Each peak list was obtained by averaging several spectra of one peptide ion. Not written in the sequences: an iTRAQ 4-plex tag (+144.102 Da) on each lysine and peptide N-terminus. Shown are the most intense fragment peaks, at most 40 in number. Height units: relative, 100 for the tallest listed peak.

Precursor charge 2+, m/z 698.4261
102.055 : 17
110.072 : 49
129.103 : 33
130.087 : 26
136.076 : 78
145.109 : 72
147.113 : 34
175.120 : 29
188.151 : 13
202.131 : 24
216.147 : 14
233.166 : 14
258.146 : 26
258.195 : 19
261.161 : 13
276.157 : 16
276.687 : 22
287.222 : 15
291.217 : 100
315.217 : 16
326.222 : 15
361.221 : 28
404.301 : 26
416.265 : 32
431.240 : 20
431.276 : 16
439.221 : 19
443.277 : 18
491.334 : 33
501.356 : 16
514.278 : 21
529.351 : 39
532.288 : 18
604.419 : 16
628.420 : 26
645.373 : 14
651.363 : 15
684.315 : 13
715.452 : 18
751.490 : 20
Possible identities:
* ASQTIFLSLK (firm)
Formula: C59[13C]6H110N14[15N]2O17
Labelled peaks: 291.217 -> y1; 145.109 -> tag ion; 491.334 -> y3; 404.301 -> y2; 514.278 -> b4-H2O; 751.490 -> y5; 431.240 -> b3; 532.288 -> b4; 604.419 -> y4; 645.373 -> b5; 216.147 -> b1; 188.151 -> a1

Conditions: Species: Plasmodium falciparum. MS/MS fragmentation: HCD.